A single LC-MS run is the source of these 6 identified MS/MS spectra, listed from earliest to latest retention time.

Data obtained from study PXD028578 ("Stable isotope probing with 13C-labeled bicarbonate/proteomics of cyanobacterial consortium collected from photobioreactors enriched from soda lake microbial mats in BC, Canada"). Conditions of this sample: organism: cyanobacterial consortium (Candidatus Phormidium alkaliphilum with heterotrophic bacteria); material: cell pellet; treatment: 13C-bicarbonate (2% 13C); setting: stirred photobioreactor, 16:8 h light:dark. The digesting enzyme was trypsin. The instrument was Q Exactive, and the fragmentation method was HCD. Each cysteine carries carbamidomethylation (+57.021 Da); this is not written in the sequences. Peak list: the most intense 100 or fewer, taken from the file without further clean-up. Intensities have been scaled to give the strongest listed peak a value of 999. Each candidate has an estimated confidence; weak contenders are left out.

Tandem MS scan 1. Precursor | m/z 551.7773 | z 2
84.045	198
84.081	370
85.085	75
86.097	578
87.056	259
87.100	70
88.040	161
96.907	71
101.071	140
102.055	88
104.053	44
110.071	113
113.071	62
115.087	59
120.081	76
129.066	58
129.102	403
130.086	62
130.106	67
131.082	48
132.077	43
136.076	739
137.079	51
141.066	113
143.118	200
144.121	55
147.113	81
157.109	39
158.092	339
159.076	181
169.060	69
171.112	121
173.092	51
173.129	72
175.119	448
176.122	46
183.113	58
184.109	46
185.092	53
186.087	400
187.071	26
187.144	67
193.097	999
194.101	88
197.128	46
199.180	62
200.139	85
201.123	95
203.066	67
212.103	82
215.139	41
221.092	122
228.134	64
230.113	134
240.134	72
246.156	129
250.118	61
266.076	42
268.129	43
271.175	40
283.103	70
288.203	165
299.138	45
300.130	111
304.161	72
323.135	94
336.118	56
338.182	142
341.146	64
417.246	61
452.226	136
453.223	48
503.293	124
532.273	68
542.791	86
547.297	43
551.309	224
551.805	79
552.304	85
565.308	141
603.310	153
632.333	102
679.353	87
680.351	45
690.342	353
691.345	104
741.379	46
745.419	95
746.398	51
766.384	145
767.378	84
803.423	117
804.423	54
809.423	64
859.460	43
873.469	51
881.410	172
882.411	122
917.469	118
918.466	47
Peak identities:
imm L/I: 86.10
y1+: 175.12
b2+: 186.09
y6+: 690.34
a2+: 158.09
a1+: 87.06
imm E-H2O: 84.05
y2+: 288.20
imm D: 88.04
y5+: 603.31
y8+: 917.47
y7+: 803.42
b3+: 300.13
y6+ isotope: 691.35
imm E: 102.06
b3-NH3+: 283.10
imm L/I isotope: 87.10
b2-NH3+: 169.06
y4+: 532.27
y3+: 417.25
y7+ isotope: 804.42
y8+ isotope: 918.47
y1+ isotope: 176.12
y2-NH3+: 271.18
y1-H2O+: 157.11
Top hit: NANLSADEIR
Confidence in the match: 99%
Formula: C44H75N15O18; Precursor neutral mass: 1101.540 Da

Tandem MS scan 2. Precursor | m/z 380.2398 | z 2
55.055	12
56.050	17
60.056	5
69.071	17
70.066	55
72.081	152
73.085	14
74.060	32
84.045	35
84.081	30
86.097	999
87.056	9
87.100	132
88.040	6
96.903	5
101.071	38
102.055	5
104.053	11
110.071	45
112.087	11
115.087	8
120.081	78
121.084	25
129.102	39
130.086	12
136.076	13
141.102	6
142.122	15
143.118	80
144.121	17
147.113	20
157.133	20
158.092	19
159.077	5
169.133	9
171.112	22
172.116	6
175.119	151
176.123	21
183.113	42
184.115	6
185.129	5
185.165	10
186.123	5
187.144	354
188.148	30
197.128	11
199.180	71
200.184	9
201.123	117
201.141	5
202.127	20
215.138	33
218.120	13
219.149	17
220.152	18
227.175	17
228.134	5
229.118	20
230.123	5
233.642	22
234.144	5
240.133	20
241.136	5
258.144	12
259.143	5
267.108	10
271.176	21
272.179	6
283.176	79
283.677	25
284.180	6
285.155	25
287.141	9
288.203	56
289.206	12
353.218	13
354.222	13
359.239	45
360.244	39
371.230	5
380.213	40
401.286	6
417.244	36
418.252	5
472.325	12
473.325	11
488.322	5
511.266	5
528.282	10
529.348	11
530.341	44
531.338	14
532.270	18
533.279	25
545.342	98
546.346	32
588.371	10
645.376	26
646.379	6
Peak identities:
imm L/I: 86.10
a2+: 187.14
y1+: 175.12
imm L/I isotope: 87.10
SL internal: 201.12
y5+: 545.34
IG-CO internal: 143.12
LL-CO internal: 199.18
y2+: 288.20
SL-H2O internal: 183.11
b2+: 215.14
a1+: 74.06
y5+ isotope: 546.35
a2+ isotope: 188.15
IG internal: 171.11
y1+ isotope: 176.12
y2-NH3+: 271.18
SL internal isotope: 202.13
IGS-H2O internal: 240.13
y1-NH3+: 158.09
IG-CO internal isotope: 144.12
LL internal: 227.18
IGS internal: 258.14
y2+ isotope: 289.21
b2-H2O+: 197.13
imm R-NH3: 112.09
LL-CO internal isotope: 200.18
IG internal isotope: 172.12
y3+: 401.29
y2-NH3+ isotope: 272.18
SL-H2O internal isotope: 184.12
prec-H2O++: 371.23
y4+: 488.32
IGS-H2O internal isotope: 241.14
Top hit: TIGSLLR
Confidence in the match: 85%
Runners-up: something else (confidence 15%)
Formula: C33H62N10O10; Precursor neutral mass: 758.465 Da

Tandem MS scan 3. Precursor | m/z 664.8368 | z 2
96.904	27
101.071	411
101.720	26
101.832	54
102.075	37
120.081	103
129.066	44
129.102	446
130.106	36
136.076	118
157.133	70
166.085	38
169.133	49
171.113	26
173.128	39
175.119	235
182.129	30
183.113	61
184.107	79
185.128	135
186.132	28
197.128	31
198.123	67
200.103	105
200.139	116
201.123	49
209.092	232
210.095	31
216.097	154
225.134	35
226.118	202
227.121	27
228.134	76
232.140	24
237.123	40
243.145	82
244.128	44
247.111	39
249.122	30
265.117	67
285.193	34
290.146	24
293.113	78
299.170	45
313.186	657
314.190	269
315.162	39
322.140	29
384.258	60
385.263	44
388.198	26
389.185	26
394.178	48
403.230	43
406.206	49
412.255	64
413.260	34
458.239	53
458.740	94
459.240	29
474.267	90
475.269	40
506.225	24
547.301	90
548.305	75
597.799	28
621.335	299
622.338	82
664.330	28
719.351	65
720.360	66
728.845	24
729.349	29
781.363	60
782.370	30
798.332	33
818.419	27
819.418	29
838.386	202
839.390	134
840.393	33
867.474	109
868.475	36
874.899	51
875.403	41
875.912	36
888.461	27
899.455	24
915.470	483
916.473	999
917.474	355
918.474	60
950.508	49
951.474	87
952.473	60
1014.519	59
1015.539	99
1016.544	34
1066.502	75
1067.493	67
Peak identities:
y5+: 621.34
y1+: 175.12
b2+: 216.10
imm Y: 136.08
y7+: 867.47
imm F: 120.08
y5+ isotope: 622.34
y8-CH4SO+: 950.51
y7+ isotope: 868.48
Top hit: TNVM(ox)FVPYVSR
Confidence in the match: 90%
Formula: C60H93N15O17S; Precursor neutral mass: 1327.659 Da

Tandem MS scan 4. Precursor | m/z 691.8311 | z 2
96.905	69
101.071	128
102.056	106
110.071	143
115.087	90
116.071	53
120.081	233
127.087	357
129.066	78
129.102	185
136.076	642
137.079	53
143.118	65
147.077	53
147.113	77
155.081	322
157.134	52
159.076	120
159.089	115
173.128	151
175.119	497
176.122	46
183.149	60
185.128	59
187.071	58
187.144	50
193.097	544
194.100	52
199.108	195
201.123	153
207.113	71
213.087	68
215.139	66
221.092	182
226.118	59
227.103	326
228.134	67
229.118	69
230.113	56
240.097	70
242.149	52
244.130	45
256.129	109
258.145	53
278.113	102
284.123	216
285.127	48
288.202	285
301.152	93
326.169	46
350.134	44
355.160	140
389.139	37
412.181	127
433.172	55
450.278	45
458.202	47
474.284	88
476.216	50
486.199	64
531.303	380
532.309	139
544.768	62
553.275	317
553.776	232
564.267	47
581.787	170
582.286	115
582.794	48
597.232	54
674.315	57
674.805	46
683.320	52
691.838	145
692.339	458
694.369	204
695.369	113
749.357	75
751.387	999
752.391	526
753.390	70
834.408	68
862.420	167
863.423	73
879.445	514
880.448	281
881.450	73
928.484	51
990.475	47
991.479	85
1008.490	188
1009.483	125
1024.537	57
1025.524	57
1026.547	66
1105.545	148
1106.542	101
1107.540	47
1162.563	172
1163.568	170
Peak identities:
y6+: 751.39
imm Y: 136.08
a2+: 193.10
y6+ isotope: 752.39
y7+: 879.45
y1+: 175.12
y4+: 531.30
GP-CO internal: 127.09
PE internal: 227.10
GP internal: 155.08
y9++: 553.28
y2+: 288.20
y7+ isotope: 880.45
y9++ isotope: 553.78
GPE internal: 284.12
y5+: 694.37
PE-CO internal: 199.11
y8+: 1008.49
b2+: 221.09
y10+: 1162.56
y10+ isotope: 1163.57
y10++: 581.79
y7-NH3+: 862.42
y9+: 1105.55
PEQ internal: 355.16
y4+ isotope: 532.31
imm Q: 101.07
GPEQ internal: 412.18
imm W: 159.09
y10++ isotope: 582.29
y5+ isotope: 695.37
imm E: 102.06
b3+: 278.11
y9+ isotope: 1106.54
y3+: 474.28
y7-NH3+ isotope: 863.42
y7+ 2nd isotope: 881.45
y6+ 2nd isotope: 753.39
b5-H2O+: 486.20
imm Y isotope: 137.08
prec-NH3++: 683.32
a2+ isotope: 194.10
GPE internal isotope: 285.13
y9+ 2nd isotope: 1107.54
y8-H2O+: 990.48
y1+ isotope: 176.12
Top hit: GYGPEQGYGWLR
Confidence in the match: 99%
Formula: C64H87N17O18; Precursor neutral mass: 1381.648 Da

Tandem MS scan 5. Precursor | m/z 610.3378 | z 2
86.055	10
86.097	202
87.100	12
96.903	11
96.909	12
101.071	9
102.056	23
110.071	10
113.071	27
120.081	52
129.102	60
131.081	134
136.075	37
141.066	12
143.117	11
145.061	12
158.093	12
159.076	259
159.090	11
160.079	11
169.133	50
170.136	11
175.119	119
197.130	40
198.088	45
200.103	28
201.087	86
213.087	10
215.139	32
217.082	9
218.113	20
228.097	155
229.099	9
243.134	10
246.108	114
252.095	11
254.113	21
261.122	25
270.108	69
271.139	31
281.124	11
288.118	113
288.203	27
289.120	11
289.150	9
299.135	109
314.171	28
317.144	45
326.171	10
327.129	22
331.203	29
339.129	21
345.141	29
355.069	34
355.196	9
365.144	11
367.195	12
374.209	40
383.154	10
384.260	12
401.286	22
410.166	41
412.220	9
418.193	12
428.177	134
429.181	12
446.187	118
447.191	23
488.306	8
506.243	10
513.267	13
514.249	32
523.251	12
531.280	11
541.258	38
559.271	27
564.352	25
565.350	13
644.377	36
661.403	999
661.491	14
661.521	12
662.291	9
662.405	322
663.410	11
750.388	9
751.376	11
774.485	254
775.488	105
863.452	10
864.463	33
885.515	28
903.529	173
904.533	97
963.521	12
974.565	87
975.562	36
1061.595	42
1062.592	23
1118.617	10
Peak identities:
y5+: 661.40
b2+: 159.08
y6+: 774.49
imm L/I: 86.10
y7+: 903.53
b3-H2O+: 228.10
a2+: 131.08
b5-H2O+: 428.18
y1+: 175.12
b5+: 446.19
b3+: 246.11
SAE internal: 288.12
b4-H2O+: 299.14
y6+ isotope: 775.49
y7+ isotope: 904.53
y8+: 974.57
AE internal: 201.09
SAE-H2O internal: 270.11
b4+: 317.14
y9+: 1061.60
IPY internal: 374.21
b6-H2O+: 541.26
imm Y: 136.08
y8+ isotope: 975.56
y5-NH3+: 644.38
EI-CO internal: 215.14
GSAE internal: 345.14
y5++: 331.20
y7-H2O+: 885.52
AEI internal: 314.17
y2+: 288.20
b6+: 559.27
PY internal: 261.12
y4+: 564.35
b5+ isotope: 447.19
imm E: 102.06
y9+ isotope: 1062.59
y3+: 401.29
a3+: 218.11
y4+ isotope: 565.35
b2-H2O+: 141.07
a5+: 418.19
b5-H2O+ isotope: 429.18
GS internal: 145.06
y3-NH3+: 384.26
imm L/I isotope: 87.10
y1-NH3+: 158.09
b2+ isotope: 160.08
a6+: 531.28
SAE internal isotope: 289.12
y10+: 1118.62
EI internal: 243.13
a4+: 289.15
b3-H2O+ isotope: 229.10
Top hit: TGSAEIPYLLR
Confidence in the match: 99%
Formula: C55H90N14O17; Precursor neutral mass: 1218.661 Da

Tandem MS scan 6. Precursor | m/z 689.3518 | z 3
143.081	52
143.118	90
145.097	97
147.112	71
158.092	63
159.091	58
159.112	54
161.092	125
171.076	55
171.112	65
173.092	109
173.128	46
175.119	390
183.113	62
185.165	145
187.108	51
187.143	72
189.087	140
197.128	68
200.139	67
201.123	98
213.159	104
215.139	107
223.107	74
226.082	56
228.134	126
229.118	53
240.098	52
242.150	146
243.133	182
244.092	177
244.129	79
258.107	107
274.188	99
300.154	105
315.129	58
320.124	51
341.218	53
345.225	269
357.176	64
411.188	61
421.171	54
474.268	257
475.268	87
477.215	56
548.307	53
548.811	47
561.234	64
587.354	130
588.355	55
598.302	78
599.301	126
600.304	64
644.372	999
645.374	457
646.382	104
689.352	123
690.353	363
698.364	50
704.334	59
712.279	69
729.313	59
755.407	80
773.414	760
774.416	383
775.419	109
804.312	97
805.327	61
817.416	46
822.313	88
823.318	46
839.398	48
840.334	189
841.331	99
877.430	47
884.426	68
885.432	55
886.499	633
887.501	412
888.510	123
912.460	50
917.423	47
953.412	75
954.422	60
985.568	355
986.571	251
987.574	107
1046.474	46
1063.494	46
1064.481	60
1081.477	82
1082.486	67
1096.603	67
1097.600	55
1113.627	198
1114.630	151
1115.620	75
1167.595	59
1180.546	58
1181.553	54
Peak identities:
y6+: 644.37
y7+: 773.41
y8+: 886.50
y6+ isotope: 645.37
y8+ isotope: 887.50
y1+: 175.12
y7+ isotope: 774.42
y9+: 985.57
y3+: 345.23
y4+: 474.27
y9+ isotope: 986.57
y10+: 1113.63
b8+: 840.33
LE internal: 243.13
DQ internal: 244.09
y10+ isotope: 1114.63
QI internal: 242.15
VL-CO internal: 185.17
b2+: 189.09
y5+: 587.35
QV internal: 228.13
a2+: 161.09
y8+ 2nd isotope: 888.51
prec+++: 689.35
y7+ 2nd isotope: 775.42
b3-H2O+: 258.11
y9+ 2nd isotope: 987.57
LE-CO internal: 215.14
LEG internal: 300.15
y6+ 2nd isotope: 646.38
VL internal: 213.16
y2+: 274.19
b8+ isotope: 841.33
GL-CO internal: 143.12
y4+ isotope: 475.27
b10+: 1081.48
y7-H2O+: 755.41
b9+: 953.41
b7+: 712.28
b10+ isotope: 1082.49
y10-NH3+: 1096.60
QV-CO internal: 200.14
GL internal: 171.11
DQI internal: 357.18
y1-NH3+: 158.09
b9+ isotope: 954.42
b11+: 1180.55
ADQ internal: 315.13
b2-H2O+: 171.08
y10-NH3+ isotope: 1097.60
y5+ isotope: 588.36
b11+ isotope: 1181.55
b4-H2O+: 421.17
y10-H2O++: 548.31
IQV internal: 341.22
y10-H2O++ isotope: 548.81
Top hit: TSSYSADQIQVLEGLEAVR
Confidence in the match: 99%
Formula: C88H144N24O33; Precursor neutral mass: 2065.034 Da